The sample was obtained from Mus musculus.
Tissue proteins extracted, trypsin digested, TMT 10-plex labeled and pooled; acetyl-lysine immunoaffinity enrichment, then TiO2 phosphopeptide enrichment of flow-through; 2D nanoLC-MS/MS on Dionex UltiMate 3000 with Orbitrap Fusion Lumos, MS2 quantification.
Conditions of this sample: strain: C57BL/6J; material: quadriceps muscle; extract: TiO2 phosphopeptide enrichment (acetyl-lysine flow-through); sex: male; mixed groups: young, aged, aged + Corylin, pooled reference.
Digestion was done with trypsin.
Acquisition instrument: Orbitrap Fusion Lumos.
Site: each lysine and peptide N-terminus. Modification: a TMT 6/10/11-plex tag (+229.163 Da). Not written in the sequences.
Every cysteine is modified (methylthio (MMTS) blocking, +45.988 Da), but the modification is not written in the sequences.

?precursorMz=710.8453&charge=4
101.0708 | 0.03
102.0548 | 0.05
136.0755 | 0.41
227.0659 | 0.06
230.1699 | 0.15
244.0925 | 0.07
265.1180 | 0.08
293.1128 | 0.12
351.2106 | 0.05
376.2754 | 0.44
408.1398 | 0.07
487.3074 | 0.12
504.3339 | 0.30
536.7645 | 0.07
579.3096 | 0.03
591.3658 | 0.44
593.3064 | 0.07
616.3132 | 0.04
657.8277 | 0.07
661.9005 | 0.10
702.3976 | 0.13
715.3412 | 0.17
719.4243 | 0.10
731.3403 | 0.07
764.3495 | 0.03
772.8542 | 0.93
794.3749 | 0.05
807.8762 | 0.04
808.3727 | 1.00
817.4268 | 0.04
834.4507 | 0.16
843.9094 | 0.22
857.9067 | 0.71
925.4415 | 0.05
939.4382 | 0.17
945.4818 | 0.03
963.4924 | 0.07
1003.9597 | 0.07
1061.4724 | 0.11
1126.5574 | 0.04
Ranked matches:
1) AGEEDRGQLEDDAVYEDQSQK, 99%
Molecular formula: C112[13C]8H188N30[15N]2O47
Precursor error: +0.3 ppm
Explained intensity: 92%
Bonds covered: 15 of 20
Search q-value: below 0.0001
Taxon: Mus musculus
Order not shown by the fragments: A1-E4, R6-Q8
Peak annotations:
- y1, 376.2754
- y2, 504.3339
- y3, 591.3658
- y4, 719.4243
- y5, 834.4507
- y6, 963.4924
- y7, 1126.5574
- b4, 616.3132
- b5, 731.3403
- b8^2, 536.7645
- b9^2, 593.3064
- b10^2, 657.8277
- b11^2, 715.3412
- b12^2, 772.8542
- b13^2, 808.3727
- b14^2, 857.9067
- b15^2, 939.4382
- b16^2, 1003.9597
- b17^2, 1061.4724
- y2-17, 487.3074
- y4-17, 702.3976
- y4-18^2, 351.2106
- y5-17, 817.4268
- y6-18, 945.4818
- int DQ, 244.0925
- int YE-28, 265.1180
- int YE, 293.1128
- int YED, 408.1398
- immonium Q, 101.0708
- immonium E, 102.0548
- immonium Y, 136.0755
- tag ion, 230.1699